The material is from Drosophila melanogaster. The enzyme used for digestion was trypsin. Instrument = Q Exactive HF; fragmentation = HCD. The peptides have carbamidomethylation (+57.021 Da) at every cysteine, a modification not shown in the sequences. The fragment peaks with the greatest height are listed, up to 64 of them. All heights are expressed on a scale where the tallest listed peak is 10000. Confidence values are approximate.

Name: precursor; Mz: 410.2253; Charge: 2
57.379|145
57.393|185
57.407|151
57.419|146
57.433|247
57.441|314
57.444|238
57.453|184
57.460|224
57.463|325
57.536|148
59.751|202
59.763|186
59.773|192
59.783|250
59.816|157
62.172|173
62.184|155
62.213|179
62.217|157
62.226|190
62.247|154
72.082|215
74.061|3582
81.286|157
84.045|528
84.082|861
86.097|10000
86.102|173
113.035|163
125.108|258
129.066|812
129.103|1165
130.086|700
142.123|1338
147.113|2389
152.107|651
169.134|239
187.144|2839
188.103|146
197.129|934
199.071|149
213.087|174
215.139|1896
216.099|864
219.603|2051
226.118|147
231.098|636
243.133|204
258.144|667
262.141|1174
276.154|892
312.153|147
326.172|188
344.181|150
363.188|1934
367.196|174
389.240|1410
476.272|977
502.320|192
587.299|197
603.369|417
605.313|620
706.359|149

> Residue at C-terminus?
Lysine (K).

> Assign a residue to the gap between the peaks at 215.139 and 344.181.
Difference 129.042, in line with glutamate (E) (residue mass 129.043).

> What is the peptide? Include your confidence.
LTEITDK 99%

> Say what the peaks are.
147.11	y1
262.14	y2
363.19	y3
476.27	y4
605.31	y5
706.36	y6
215.14	b2
344.18	b3
129.10	y1-H2O
130.09	y1-NH3
587.30	y5-H2O
197.13	b2-H2O
326.17	b3-H2O
187.14	a2
213.09	internal TE-H2O
231.10	internal TE
243.13	internal EI
74.06	imm. T
84.05	imm. E-H2O
84.08	imm. K-NH3
86.10	imm. L/I

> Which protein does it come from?
Reticulon-like protein (Rtnl1, E1JHT6), residues 579 to 585 (other genes whose proteins hold it: 2).